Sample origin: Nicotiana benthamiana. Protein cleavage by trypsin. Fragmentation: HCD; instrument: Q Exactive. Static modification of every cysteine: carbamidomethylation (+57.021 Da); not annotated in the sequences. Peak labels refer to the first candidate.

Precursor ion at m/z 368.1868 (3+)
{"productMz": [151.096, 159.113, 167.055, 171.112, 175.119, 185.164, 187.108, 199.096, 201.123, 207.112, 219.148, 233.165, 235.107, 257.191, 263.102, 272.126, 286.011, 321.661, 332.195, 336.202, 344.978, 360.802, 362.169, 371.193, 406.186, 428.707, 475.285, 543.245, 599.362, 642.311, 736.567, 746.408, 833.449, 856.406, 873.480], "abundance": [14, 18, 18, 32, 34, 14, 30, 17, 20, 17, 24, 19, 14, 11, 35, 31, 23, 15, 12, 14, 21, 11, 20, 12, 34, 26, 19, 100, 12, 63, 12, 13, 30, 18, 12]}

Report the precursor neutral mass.
A neutral mass of 1101.539 Da follows from (m/z − 1.00728) × 3.

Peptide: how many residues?
Its length is 9 residues.

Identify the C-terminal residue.
Arginine [R].

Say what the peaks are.
y1: 175.119
a2: 219.148
int FD-CO: 235.107
int FD: 263.102
y4++: 272.126
y5++: 321.661
int VVH: 336.202
b3: 362.169
y6++: 371.193
y3: 406.186
y7++: 428.707
y4: 543.245
y5: 642.311
y7: 856.406

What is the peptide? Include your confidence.
VFDVVHCAR (secure)